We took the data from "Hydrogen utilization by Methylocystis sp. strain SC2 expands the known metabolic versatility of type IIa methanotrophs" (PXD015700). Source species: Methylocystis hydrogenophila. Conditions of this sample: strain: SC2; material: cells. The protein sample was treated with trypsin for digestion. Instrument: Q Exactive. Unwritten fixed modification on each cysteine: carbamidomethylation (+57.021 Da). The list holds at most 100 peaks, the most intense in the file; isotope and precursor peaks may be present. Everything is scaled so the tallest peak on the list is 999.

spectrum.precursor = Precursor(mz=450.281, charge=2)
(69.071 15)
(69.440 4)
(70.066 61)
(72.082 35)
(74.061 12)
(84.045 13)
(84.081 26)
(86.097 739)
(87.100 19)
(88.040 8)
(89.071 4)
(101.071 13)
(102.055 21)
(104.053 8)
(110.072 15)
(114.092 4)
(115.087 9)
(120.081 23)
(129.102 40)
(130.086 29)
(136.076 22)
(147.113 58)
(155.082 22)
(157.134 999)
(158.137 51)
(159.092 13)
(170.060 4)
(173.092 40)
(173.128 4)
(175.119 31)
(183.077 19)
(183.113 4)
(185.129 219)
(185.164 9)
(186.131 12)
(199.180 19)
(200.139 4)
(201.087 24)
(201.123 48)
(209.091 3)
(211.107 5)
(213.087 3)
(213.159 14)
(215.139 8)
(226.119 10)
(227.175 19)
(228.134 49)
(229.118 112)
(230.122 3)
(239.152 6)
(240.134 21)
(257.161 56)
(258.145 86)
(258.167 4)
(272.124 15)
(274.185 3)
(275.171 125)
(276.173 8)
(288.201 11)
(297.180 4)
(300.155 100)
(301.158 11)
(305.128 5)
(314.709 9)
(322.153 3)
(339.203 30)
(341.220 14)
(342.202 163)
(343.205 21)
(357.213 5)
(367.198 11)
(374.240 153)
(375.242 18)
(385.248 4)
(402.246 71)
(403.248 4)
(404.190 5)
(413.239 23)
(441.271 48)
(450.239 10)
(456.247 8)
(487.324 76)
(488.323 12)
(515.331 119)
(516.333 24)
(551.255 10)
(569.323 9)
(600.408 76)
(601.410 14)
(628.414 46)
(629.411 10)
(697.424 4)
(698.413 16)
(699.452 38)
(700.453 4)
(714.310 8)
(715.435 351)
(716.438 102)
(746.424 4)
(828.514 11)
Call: AIDLIVQK [99%]
Molecular formula: C41H74N10O12 | Bond coverage: 7 of 7 | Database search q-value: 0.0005 | Precursor neutral mass: 898.547 Da | Stretches of unproven order: none
Interpreted peaks: 72.082 imm V, 84.045 imm Q-NH3, 84.081 imm K-NH3, 86.097 imm L/I, 87.100 imm L/I+i, 88.040 imm D, 101.071 imm Q, 129.102 y1-H2O, 130.086 y1-NH3, 147.113 y1, 157.134 a2, 158.137 a2+i, 185.129 b2, 185.164 internal IV-CO, 186.131 b2+i, 199.180 internal LI-CO, 200.139 internal VQ-CO, 201.123 internal ID-CO, 213.159 internal IV, 227.175 internal LI, 228.134 internal VQ, 229.118 internal ID, 230.122 internal ID+i, 257.161 y2-H2O, 258.145 y2-NH3, 258.167 y2-H2O+i, 275.171 y2, 276.173 y2+i, 300.155 b3, 301.158 b3+i, 341.220 internal IVQ, 342.202 internal IDL, 343.205 internal IDL+i, 357.213 y3-NH3, 374.240 y3, 375.242 y3+i, 385.248 a4, 413.239 b4, 441.271 internal DLIV, 487.324 y4, 488.323 y4+i, 600.408 y5, 601.410 y5+i, 697.424 y6-H2O, 698.413 y6-NH3, 715.435 y6, 716.438 y6+i, 828.514 y7